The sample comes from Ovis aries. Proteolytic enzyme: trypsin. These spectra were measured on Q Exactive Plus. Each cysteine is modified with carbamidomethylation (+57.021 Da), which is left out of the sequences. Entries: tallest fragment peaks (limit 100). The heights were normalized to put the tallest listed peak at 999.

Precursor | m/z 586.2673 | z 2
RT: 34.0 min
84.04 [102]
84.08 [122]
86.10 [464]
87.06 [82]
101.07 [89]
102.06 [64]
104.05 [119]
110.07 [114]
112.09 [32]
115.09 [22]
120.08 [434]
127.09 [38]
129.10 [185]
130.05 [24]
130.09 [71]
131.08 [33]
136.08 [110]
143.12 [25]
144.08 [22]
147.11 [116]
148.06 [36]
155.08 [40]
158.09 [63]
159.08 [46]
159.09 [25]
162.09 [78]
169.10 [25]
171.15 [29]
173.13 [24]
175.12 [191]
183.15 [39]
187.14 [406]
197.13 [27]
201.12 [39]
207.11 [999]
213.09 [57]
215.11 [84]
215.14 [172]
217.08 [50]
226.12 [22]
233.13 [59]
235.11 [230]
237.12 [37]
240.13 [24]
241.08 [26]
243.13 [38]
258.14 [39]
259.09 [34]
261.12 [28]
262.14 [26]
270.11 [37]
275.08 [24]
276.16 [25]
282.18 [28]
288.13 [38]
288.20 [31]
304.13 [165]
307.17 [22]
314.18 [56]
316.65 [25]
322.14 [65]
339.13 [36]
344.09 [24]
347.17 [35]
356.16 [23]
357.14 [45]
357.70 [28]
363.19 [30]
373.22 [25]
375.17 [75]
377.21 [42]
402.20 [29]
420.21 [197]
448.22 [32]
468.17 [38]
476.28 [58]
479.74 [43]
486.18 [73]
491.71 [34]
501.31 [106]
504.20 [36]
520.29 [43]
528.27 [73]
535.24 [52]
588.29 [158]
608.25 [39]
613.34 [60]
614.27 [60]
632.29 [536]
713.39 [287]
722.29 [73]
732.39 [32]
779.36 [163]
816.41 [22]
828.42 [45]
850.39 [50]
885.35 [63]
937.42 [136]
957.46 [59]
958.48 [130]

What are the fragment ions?
147.11 -> y1 +K, 276.16 -> y2 +E, 363.19 -> y3 +S, 420.21 -> y4 +G, 535.24 -> y5 +D, 632.29 -> y6 +P, 316.65 -> y6++, 779.36 -> y7 +F, 850.39 -> y8 +A, 937.42 -> y9 +S, 235.11 -> b2 +SF, 322.14 -> b3 +S, 129.10 -> y1-H2O, 130.09 -> y1-NH3, 258.14 -> y2-H2O, 402.20 -> y4-H2O, 304.13 -> b3-H2O, 375.17 -> b4-H2O, 207.11 -> a2, 270.11 -> internal-PDG, 357.14 -> internal-PDGS, 486.18 -> internal-PDGSE, 84.04 -> Imm-E-H2O, 84.08 -> Imm-K-NH3, 102.06 -> Imm-E, 120.08 -> Imm-F

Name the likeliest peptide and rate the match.
SFSAFPDGSEK [99%]

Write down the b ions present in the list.
b2 and b3.

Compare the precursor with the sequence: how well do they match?
We calculate m/z 586.2669, so the error is +0.6 ppm.

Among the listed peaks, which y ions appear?
y1, y2, y3, y4, y5, y6, y7, y8 and y9.

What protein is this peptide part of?
Jacalin-type lectin domain-containing protein (JEQ12_012251, A0A835ZP12), residues 161 to 171; it is shared, with other genes numbering 1.